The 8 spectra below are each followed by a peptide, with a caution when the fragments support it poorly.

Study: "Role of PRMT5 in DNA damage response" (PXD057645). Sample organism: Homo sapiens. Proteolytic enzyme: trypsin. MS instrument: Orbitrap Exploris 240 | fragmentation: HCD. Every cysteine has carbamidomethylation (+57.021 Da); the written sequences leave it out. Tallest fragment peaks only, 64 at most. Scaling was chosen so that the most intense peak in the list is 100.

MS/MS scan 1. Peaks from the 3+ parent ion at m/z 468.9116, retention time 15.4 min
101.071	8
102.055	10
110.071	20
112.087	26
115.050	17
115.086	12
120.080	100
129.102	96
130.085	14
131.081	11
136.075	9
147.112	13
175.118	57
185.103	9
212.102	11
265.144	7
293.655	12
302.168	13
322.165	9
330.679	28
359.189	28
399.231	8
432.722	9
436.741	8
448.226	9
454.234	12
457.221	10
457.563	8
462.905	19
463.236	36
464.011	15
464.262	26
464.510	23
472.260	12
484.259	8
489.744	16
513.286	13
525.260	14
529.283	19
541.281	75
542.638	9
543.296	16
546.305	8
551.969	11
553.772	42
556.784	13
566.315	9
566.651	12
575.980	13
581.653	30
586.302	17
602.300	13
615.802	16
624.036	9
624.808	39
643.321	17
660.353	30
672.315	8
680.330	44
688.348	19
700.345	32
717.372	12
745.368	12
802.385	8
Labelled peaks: 175.118 [y(1) +R] | 546.305 [y(5)] | 302.168 [y(6)^2 +G] | 660.353 [y(7) +G] | 330.679 [y(7)^2] | 717.372 [y(8) +G] | 359.189 [y(8)^2] | 432.722 [y(9)^2 +F] | 489.744 [y(11)^2 +GG] | 525.260 [y(12)^2 +A] | 553.772 [y(13)^2 +G] | 484.259 [b(5)] | 541.281 [b(6) +G] | 688.348 [b(7) +F] | 745.368 [b(8) +G] | 802.385 [b(9) +G] | 615.802 [b(14)^2] | 472.260 [y(4)-NH3] | 529.283 [y(5)-NH3] | 265.144 [y(5)-NH3^2] | 586.302 [y(6)-NH3] | 293.655 [y(6)-NH3^2] | 643.321 [y(7)-NH3] | 322.165 [y(7)-NH3^2] | 700.345 [y(8)-NH3] | 513.286 [a(6)] | 462.905 [precursor-H2O^3] | 463.236 [precursor-NH3^3] | 115.050 [GG internal] | 112.087 [imm R-NH3] | 120.080 [imm F]
Best match: NR[+28.0313]GAGGFGGGGGTRR [very likely]
Bonds covered: 10 of 14

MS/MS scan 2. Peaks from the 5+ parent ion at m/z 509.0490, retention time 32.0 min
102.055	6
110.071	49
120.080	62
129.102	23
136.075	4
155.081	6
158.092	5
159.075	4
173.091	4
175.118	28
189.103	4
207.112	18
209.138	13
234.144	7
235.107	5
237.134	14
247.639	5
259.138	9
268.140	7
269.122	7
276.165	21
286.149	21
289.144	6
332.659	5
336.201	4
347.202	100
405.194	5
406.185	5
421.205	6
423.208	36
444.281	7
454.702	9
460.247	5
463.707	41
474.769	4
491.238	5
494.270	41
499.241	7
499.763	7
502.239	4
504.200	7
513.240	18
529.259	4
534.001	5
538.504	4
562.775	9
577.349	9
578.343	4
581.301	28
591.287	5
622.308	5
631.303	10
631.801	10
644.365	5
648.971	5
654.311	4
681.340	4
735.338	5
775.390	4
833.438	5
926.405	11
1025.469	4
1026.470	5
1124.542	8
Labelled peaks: 175.118 [y(1) +R] | 276.165 [y(2) +T] | 347.202 [y(3) +A] | 494.270 [y(4) +F] | 247.639 [y(4)^2] | 581.301 [y(5) +S] | 286.149 [b(2) +ER] | 423.208 [b(3) +H] | 289.144 [b(5)^2 +PG] | 332.659 [b(6)^2 +S] | 926.405 [b(8) +FD] | 463.707 [b(8)^2] | 1025.469 [b(9) +V] | 513.240 [b(9)^2] | 1124.542 [b(10) +V] | 562.775 [b(10)^2] | 631.303 [b(11)^2 +H] | 421.205 [b(11)^3] | 654.311 [b(18)^3] | 158.092 [y(1)-NH3] | 259.138 [y(2)-NH3] | 735.338 [y(7)-NH3] | 631.801 [y(12)-H2O^2] | 268.140 [b(2)-H2O] | 269.122 [b(2)-NH3] | 405.194 [b(3)-H2O] | 406.185 [b(3)-NH3] | 454.702 [b(8)-H2O^2] | 102.055 [a(1)] | 155.081 [PG internal] | 173.091 [AT internal] | 207.112 [SF-CO internal] | 209.138 [VH-CO internal] | 235.107 [SF internal] | 237.134 [VH internal] | 336.201 [VVH internal] | 110.071 [imm H] | 120.080 [imm F] | 1026.470 [b(9) iso1]
Best match: ERHPGSFDVVHVKDAN[+0.9840]GNSFATR [very likely] / ERHPGSFDVVHVKDANGN[+0.9840]SFATR [long shot]
The peaks do not settle the modification site.
Bonds covered: 13 of 22

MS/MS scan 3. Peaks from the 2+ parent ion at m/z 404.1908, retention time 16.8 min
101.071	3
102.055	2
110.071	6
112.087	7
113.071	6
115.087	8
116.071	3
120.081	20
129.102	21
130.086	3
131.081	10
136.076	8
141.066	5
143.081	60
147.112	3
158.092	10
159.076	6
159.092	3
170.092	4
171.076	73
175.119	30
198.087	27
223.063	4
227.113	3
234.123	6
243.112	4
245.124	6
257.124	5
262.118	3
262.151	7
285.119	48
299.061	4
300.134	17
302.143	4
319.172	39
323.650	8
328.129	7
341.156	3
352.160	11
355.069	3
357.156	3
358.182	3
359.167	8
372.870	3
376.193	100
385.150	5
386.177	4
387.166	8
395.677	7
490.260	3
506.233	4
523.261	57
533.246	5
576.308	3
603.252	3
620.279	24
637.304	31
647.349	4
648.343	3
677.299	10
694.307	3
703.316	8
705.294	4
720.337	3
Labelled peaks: 175.119 [y(1) +R] | 262.151 [y(2) +S] | 319.172 [y(3) +G] | 376.193 [y(4) +G] | 523.261 [y(5) +F] | 637.304 [y(6) +N] | 171.076 [b(2) +[+26.0157]-SG] | 285.119 [b(3) +N] | 158.092 [y(1)-NH3] | 245.124 [y(2)-NH3] | 302.143 [y(3)-NH3] | 358.182 [y(4)-H2O] | 359.167 [y(4)-NH3] | 506.233 [y(5)-NH3] | 620.279 [y(6)-NH3] | 677.299 [y(7)-NH3] | 143.081 [a(2)] | 257.124 [a(3)] | 395.677 [precursor-NH3^2] | 234.123 [NF-CO internal] | 262.118 [NF internal] | 112.087 [imm R-NH3] | 120.081 [imm F]
Best match: [+26.0157]-SGNFGGSR [very likely]
Bonds covered: 6 of 7

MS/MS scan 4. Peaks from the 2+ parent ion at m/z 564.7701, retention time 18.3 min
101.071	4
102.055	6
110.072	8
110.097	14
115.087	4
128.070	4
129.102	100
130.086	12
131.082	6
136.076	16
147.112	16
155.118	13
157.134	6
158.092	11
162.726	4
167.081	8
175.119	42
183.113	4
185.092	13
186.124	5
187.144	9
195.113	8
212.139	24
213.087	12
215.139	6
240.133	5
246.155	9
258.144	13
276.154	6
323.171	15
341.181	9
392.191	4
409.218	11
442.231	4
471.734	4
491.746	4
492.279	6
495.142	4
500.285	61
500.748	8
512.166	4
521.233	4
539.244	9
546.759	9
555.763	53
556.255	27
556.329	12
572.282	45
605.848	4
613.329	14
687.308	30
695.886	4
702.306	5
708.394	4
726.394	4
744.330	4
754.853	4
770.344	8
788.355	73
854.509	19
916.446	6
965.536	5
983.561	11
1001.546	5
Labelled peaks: 175.119 [y(1) +R] | 246.155 [y(2) +A] | 409.218 [y(3) +Y] | 572.282 [y(4) +Y] | 687.308 [y(5) +D] | 788.355 [y(6) +T] | 916.446 [y(7) +K] | 213.087 [b(2) +[+26.0157]-EG] | 341.181 [b(3) +K] | 442.231 [b(4) +T] | 158.092 [y(1)-NH3] | 392.191 [y(3)-NH3] | 770.344 [y(6)-H2O] | 323.171 [b(3)-H2O] | 539.244 [b(5)-H2O] | 702.306 [b(6)-H2O] | 128.070 [a(1)] | 185.092 [a(2)] | 555.763 [precursor-H2O^2] | 556.255 [precursor-NH3^2] | 186.124 [GK internal] | 102.055 [imm E] | 136.076 [imm Y]
Best match: [+26.0157]-EGKTDYYAR [likely]

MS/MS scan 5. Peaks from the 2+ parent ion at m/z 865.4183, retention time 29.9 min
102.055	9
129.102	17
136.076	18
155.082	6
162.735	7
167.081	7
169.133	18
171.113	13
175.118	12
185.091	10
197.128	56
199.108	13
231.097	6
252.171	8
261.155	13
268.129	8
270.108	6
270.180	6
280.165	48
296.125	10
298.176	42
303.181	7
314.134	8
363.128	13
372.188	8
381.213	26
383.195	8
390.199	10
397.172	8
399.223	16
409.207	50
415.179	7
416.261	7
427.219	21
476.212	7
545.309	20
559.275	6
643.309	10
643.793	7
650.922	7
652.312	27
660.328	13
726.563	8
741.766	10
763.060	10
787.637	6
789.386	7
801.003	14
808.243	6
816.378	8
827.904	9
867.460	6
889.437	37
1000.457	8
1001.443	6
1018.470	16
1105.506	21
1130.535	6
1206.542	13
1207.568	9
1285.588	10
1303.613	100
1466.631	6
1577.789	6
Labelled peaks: 175.118 [y(1) +R] | 303.181 [y(2) +Q] | 416.261 [y(3) +L] | 545.309 [y(4) +E] | 660.328 [y(5) +D] | 889.437 [y(7) +TQ] | 1018.470 [y(8) +E] | 1105.506 [y(9) +S] | 1206.542 [y(10) +T] | 1303.613 [y(11) +P] | 652.312 [y(11)^2] | 197.128 [b(2) +[+26.0157]-LG] | 298.176 [b(3) +T] | 427.219 [b(4) +E] | 643.309 [y(5)-NH3] | 1000.457 [y(8)-H2O] | 1001.443 [y(8)-NH3] | 1285.588 [y(11)-H2O] | 643.793 [y(11)-NH3^2] | 280.165 [b(3)-H2O] | 409.207 [b(4)-H2O] | 169.133 [a(2)] | 270.180 [a(3)] | 399.223 [a(4)] | 171.113 [PT-CO internal] | 199.108 [PT internal] | 231.097 [TE internal] | 415.179 [EPTS internal] | 102.055 [imm E]
Best match: [+26.0157]-LGTEPTSETQDELQR [very likely]
Bonds covered: 12 of 14

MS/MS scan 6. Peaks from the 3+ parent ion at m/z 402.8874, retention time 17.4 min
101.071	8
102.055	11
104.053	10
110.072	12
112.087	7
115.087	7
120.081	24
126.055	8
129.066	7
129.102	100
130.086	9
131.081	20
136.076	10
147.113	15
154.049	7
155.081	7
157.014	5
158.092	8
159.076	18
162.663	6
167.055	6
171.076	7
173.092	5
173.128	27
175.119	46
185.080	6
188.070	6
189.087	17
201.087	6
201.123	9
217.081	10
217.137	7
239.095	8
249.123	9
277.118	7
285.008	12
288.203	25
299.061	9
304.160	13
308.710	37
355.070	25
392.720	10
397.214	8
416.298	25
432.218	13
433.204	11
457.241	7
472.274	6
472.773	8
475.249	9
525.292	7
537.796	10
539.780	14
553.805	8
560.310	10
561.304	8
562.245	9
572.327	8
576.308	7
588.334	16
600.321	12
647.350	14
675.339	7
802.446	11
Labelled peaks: 175.119 [y(1) +R] | 304.160 [y(2) +E] | 432.218 [y(3) +Q] | 560.310 [y(4) +K] | 802.446 [y(6) +Q[+0.9840]L] | 539.780 [y(8)^2 +FE] | 647.350 [b(5)] | 158.092 [y(1)-NH3] | 392.720 [y(6)-H2O^2] | 457.241 [y(7)-H2O^2] | 397.214 [precursor-NH3^3] | 101.071 [imm Q] | 102.055 [imm E] | 112.087 [imm R-NH3] | 120.081 [imm F]
Best match: KFEQ[+0.9840]LKQER [likely] / KFEQLKQ[+0.9840]ER [long shot]
The peaks do not settle the modification site.

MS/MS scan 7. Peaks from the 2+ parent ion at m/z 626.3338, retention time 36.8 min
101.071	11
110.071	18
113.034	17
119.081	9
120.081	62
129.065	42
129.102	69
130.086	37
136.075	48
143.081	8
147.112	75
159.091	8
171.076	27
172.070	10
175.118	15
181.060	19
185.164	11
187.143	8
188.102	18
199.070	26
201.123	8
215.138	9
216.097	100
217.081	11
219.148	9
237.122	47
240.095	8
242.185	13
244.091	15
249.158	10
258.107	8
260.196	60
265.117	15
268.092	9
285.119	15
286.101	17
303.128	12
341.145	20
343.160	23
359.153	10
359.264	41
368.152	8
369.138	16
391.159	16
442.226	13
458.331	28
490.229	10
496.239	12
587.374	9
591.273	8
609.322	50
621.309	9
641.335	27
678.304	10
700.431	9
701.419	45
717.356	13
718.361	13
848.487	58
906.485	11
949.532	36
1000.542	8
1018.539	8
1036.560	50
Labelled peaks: 147.112 [y(1) +K] | 260.196 [y(2) +L] | 359.264 [y(3) +V] | 458.331 [y(4) +V] | 587.374 [y(5) +Q[+0.9840]] | 701.419 [y(6) +N] | 848.487 [y(7) +F] | 949.532 [y(8) +T] | 1036.560 [y(9) +S] | 216.097 [b(2) +TN] | 303.128 [b(3) +S] | 129.102 [y(1)-H2O] | 130.086 [y(1)-NH3] | 242.185 [y(2)-H2O] | 199.070 [b(2)-NH3] | 285.119 [b(3)-H2O] | 286.101 [b(3)-NH3] | 188.102 [a(2)] | 244.091 [NQ[+0.9840] internal] | 343.160 [NQ[+0.9840]V internal] | 391.159 [FNQ[+0.9840] internal] | 442.226 [NQ[+0.9840]VV internal] | 490.229 [FNQ[+0.9840]V internal] | 120.081 [imm F]
Best match: TNSTFNQ[+0.9840]VVLK [likely] / TNSTFN[+0.9840]QVVLK [long shot]
The peaks do not settle the modification site.

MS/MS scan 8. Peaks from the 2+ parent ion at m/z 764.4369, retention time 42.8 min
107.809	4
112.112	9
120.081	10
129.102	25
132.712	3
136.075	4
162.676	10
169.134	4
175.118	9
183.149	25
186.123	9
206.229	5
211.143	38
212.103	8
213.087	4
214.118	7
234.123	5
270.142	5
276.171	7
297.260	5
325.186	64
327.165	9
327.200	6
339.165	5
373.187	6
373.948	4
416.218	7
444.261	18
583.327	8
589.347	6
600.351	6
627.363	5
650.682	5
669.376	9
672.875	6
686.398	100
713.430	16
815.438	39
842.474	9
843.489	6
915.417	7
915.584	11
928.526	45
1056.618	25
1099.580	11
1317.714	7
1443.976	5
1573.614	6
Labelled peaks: 175.118 [y(1) +R] | 589.347 [y(5)] | 686.398 [y(6) +P] | 815.438 [y(7) +E] | 928.526 [y(8) +I] | 1056.618 [y(9) +K] | 1317.714 [y(11) +NF] | 211.143 [b(2) +[+26.0157]-IA] | 325.186 [b(3) +N] | 600.351 [b(5) +FK] | 713.430 [b(6) +I] | 842.474 [b(7) +E] | 669.376 [y(6)-NH3] | 583.327 [b(5)-NH3] | 112.112 [a(1)] | 183.149 [a(2)] | 276.171 [FK internal] | 120.081 [imm F]
Best match: [+26.0157]-IANFKIEPPGLFR [very likely]
Bonds covered: 8 of 12